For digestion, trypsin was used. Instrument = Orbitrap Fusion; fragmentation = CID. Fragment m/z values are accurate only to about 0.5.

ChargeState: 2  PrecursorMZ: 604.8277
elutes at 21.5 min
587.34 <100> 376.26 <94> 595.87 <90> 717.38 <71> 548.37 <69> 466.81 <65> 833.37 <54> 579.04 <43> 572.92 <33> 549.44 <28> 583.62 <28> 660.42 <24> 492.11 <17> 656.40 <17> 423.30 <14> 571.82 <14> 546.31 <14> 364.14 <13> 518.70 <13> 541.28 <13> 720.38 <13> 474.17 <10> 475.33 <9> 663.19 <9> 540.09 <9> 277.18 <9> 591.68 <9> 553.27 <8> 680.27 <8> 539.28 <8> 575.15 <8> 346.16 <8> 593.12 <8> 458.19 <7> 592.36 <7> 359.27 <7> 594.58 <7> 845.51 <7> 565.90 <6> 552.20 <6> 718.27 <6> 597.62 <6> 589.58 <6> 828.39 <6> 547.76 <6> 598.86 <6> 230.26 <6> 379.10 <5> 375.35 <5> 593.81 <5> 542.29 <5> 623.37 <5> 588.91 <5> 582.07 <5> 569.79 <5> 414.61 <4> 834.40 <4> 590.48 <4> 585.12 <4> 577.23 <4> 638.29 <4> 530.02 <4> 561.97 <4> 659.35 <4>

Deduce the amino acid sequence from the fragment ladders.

The neutral mass is 1207.641 Da for the 2+ precursor at m/z 604.8277.

With water plus a proton (19.018) as the starting point, the y ladder from the C-terminus reads:
y1 376.26: +357.24 = K(+229.16)
y? 546.31: +170.05 = possibly A + V, or G + L/I (order not shown)
y? 660.42: +114.11 = possibly N, or G + G
y? 717.38: +56.96 = G
y? 845.51: +128.13 = Q
Gap from the last y ion to MH+: 363.14 = an open gap

The b series goes from the N-terminus, and its starting value is a proton (1.007):
b2 277.18: +276.17 = possibly E + F, or E + M(+15.99), or L/I + Y (order not shown)
b3 364.14: +86.96 = S
b4 492.11: +127.97 = Q
b? 663.19: +171.08 = possibly G + N (order not shown)
b? 833.37: +170.18 = possibly A + V, or G + L/I (order not shown)
From the final b ion to the whole peptide (MH+ minus water): 357.27 = K(+229.16)

These singly charged ions give only part of the sequence: <gap 276.17>SQG<gap 114.11><gap 170.18>K(tmt).

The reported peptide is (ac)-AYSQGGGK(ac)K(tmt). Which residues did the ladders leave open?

276.17 = (ac)-AY (calculated 276.111)
114.11 = GG (calculated 114.043)
170.18 = K(ac) (calculated 170.106)
Its calculated mass is 1207.640 Da, and the precursor gives 1207.641.

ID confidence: near certain, 99%
Ions assigned:
| m/z | ion |
|---|---|
| 277.18 | b2 |
| 346.16 | b3-H2O |
| 364.14 | b3 |
| 376.26 | y1 |
| 423.30 | y6++ |
| 466.81 | y7++ |
| 474.17 | b4-H2O |
| 492.11 | b4 |
| 546.31 | y2 |
| 548.37 | y8++ |
| 595.87 | prec-H2O++ |
| 660.42 | y4 |
| 663.19 | b7 |
| 717.38 | y5 |
| 718.27 | y5 iso1 |
| 828.39 | y6-NH3 |
| 833.37 | b8 |
| 834.40 | b8 iso1 |
| 845.51 | y6 |